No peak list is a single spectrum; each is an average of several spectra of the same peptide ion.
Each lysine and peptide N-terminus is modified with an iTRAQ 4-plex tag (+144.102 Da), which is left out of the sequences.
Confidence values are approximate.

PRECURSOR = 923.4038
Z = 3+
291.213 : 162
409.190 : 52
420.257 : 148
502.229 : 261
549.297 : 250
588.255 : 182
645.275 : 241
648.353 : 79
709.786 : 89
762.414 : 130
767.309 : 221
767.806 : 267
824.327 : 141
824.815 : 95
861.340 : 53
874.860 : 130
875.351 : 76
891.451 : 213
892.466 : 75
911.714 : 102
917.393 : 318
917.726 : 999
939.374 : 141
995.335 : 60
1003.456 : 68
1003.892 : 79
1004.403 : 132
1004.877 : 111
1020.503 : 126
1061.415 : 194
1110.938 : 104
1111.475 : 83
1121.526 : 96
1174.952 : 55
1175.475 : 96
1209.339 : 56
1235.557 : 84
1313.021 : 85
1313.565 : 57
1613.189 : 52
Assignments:
291.213	y1
420.257	y2
549.297	y3
648.353	y4
762.414	y5
891.451	y6
1020.503	y7
1121.526	y8
1235.557	y9
1003.456	b7
502.229	b7(2+)
645.275	b10(2+)
709.786	b11(2+)
767.309	b12(2+)
824.327	b13(2+)
874.860	b14(2+)
939.374	b15(2+)
1003.892	b16(2+)
1174.952	b19(2+)
917.393	parent-H2O(3+)
917.726	parent-NH3(3+)
767.806	b12(2+) M+1
824.815	b13(2+) M+1
875.351	b14(2+) M+1
892.466	y6 M+1
1004.403	b16(2+) M+1
Peptide: NTERNEDGNDEDNTEENVEEK, probability 0.98
Chemical formula: C102[13C]6H170N32[15N]2O51 | Monoisotopic mass: 2767.1896 Da

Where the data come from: Origin (species): Plasmodium falciparum. MS/MS fragmentation: HCD.